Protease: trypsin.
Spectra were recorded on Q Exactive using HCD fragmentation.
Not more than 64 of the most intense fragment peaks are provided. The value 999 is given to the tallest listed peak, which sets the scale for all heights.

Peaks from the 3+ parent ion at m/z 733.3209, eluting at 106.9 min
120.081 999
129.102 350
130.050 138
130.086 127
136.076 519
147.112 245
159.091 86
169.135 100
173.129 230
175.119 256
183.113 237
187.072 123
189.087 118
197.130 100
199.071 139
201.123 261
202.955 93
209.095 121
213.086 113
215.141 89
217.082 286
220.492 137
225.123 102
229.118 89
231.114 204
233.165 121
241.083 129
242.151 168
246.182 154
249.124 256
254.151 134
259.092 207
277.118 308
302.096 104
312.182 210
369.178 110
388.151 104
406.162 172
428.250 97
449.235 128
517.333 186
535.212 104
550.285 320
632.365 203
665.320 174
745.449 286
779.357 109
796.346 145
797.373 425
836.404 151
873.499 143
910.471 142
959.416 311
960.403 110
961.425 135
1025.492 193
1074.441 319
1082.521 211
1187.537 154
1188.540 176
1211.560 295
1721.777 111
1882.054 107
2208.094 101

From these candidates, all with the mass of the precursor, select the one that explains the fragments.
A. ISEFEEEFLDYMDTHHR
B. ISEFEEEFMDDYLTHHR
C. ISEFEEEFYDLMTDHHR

Select A (ISEFEEEFLDYMDTHHR).

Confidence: almost certain
Fragment assignments: Imm-F (120.081); Imm-Y (136.076); y4 (550.285); y8 (1074.441); y7 (959.416); b2 (201.123); y1 (175.119); b2-H2O (183.113); a2 (173.129); y2 (312.182); y9 M+1 (1188.540); y5 (665.320); int(EFE) (406.162); y9 (1187.537); y6 (796.346); y3 (449.235); int(EFE-H2O) (388.151); y3(2+) (225.123)